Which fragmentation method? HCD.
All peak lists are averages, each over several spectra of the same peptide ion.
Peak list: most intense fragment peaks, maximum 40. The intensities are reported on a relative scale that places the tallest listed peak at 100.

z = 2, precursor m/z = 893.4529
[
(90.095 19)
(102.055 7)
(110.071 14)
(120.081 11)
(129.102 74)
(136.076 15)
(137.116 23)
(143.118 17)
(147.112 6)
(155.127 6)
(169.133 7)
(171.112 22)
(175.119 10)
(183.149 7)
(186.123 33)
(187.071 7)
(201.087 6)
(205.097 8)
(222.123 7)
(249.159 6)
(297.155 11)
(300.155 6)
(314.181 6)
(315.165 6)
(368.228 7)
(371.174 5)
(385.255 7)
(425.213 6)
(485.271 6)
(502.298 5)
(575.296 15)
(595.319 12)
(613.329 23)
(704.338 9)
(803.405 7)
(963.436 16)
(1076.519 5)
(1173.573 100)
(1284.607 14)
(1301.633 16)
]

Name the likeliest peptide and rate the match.
VAEGKQPIC[Carbamidomethyl]VESCPLR
Assignment confidence: 0.99

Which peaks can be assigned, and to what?
102.06,Imm-E
143.12,a2+
171.11,b2+
175.12,y1+
186.12,GK internal
187.07,EG internal
201.09,AE internal
297.16,EGK-H2O internal
300.16,b3+
314.18,GKQ internal
315.17,EGK internal
368.23,y3-NH3+
371.17,PIC[Carbamidomethyl] internal
385.26,y3+
485.27,b5+
575.30,y5+
595.32,b6-H2O+
613.33,b6+
704.34,y6+
803.41,y7+
963.44,y8+
1076.52,y9+
1173.57,y10+
1284.61,y11-NH3+
1301.63,y11+

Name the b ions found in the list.
b2, b3, b5 and b6.